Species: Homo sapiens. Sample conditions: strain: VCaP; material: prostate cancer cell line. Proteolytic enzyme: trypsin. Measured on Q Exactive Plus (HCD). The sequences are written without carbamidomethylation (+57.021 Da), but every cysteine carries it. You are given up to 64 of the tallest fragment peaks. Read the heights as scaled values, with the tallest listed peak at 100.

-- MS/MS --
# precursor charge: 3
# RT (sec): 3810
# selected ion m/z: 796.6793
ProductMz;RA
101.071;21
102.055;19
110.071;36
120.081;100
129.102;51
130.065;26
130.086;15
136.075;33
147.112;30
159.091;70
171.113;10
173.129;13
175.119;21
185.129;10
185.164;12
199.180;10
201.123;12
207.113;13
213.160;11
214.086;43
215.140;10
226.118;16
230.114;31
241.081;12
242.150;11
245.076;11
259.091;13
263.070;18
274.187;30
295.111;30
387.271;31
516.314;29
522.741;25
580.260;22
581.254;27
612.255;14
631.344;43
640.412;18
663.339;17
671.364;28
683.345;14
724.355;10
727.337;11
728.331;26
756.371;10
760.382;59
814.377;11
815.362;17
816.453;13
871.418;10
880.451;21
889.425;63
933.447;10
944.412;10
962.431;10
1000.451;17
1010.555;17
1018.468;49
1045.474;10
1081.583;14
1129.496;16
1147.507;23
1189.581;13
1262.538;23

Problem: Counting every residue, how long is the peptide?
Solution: 19 residues in total.

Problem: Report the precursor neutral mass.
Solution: The expression (m/z − 1.00728) × 3 evaluates to 2387.016 Da.

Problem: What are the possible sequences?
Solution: QPDKEFSFM[Oxidation]DEEEEDEIRV
Chance of being right: 99%

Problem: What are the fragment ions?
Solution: 274.19: y2+ | 387.27: y3+ | 516.31: y4+ | 631.34: y5+ | 760.38: y6+ | 889.43: y7+ | 1018.47: y8+ | 1147.51: y9+ | 1262.54: y10+ | 226.12: b2+ | 871.42: y7-H2O+ | 1000.45: y8-H2O+ | 1129.50: y9-H2O+ | 581.25: b5-NH3+ | 727.34: b6-H2O+ | 728.33: b6-NH3+ | 814.38: b7-H2O+ | 815.36: b7-NH3+ | 962.43: b8-NH3+ | 612.26: b10-H2O++ | 101.07: a1+ | 241.08: EE-H2O internal | 245.08: DE internal | 259.09: EE internal | 263.07: M[Oxidation]D internal | 295.11: FM[Oxidation] internal | 102.06: E immonium | 120.08: F immonium